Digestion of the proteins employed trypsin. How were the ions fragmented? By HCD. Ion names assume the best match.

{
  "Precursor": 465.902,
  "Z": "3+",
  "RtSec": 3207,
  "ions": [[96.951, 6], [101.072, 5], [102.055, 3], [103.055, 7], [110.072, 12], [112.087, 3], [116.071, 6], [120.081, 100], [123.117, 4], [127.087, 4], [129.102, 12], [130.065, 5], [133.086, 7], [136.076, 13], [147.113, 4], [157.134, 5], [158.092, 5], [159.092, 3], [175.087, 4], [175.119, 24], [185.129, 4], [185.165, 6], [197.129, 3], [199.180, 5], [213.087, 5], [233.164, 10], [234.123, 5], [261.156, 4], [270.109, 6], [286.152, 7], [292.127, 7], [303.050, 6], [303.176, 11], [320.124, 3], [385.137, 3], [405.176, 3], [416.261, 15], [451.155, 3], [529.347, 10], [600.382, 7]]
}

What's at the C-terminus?
The residue is arginine (R).

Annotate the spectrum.
120.081 imm F, 175.119 y1, 416.261 y3, 136.076 imm Y, 303.176 y2, 529.347 y4, 600.382 y5, 286.152 y2-NH3, 270.109 int PDG, 158.092 y1-NH3, 213.087 b2, 101.072 imm Q, 157.134 int AL-CO, 185.129 int AL, 385.137 b4, 112.087 imm R-NH3

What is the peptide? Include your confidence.
DPDGYTFALIQR [99%]

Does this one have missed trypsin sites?
The peptide contains none.